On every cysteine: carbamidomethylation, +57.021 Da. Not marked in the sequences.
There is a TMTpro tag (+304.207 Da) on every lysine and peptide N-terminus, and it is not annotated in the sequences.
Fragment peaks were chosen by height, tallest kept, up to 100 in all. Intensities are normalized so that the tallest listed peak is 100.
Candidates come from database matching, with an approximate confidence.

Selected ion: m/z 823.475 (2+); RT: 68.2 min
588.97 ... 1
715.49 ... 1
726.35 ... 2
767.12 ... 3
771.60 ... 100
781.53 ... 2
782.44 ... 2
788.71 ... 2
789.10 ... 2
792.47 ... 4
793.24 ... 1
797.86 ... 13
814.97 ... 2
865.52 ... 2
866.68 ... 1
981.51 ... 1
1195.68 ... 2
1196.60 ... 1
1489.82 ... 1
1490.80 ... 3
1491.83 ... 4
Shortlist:
1) FTLDQATNK - 0.90
Mods: only the fixed ones | Theoretical neutral mass: 1644.9332 Da | Backbone bonds with an ion: 2 of 8 | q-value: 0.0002 | Species: Streptomyces formicae | Neutral mass: 1644.935 Da | Stretches of unproven order: F1-D4, Q5-N8
Assignments: b4 (781.53); b8 (1195.68); b8 13C (1196.60)

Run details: Species of origin: Streptomyces formicae. For digestion, trypsin was used. Tandem mass spectra were obtained on Orbitrap Eclipse by means of CID fragmentation. Low-resolution MS/MS; allow 0.5 m/z on fragment masses.